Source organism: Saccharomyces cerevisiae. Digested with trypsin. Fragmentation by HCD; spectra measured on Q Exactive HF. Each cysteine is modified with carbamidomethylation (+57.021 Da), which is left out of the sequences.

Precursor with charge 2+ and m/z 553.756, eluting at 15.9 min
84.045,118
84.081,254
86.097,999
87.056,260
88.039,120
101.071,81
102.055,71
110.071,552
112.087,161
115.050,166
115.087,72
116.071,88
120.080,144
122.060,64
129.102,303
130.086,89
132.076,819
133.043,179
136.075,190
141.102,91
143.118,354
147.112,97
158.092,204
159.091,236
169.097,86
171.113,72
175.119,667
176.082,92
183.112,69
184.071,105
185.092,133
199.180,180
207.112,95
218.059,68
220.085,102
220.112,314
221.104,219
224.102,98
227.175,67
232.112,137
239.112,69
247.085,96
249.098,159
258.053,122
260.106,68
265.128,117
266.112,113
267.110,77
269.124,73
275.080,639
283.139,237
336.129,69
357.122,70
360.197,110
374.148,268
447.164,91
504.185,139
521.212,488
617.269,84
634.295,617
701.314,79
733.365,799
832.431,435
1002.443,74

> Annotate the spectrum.
86.10 is immonium L/I; 733.37 is y(6); 175.12 is y(1); 275.08 is b(2); 634.30 is y(5); 521.21 is y(4); 832.43 is y(7); 143.12 is int. LG-CO; 374.15 is b(3); 87.06 is a(1); 158.09 is y(1)-NH3; 133.04 is immonium C(cam); 112.09 is immonium R-NH3; 504.19 is y(4)-NH3; 232.11 is int. CV-CO; 258.05 is b(2)-NH3; 84.05 is immonium E-H2O; 247.09 is a(2); 447.16 is y(3)-NH3; 617.27 is y(5)-NH3; 171.11 is int. LG; 102.06 is immonium E; 357.12 is b(3)-NH3; 218.06 is int. GC; 260.11 is int. CV

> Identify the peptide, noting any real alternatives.
NCVVLGCER
Est. probability: 0.99

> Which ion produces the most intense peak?
mz=86.097; ion=immonium L/I; description=the immonium ion of leucine or isoleucine

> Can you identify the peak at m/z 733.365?
m/z 733.365 is due to y(6), that is, the last 6 residues (VLGCER), charge 1+.

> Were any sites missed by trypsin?
No missed cleavages.

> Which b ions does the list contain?
b2 and b3.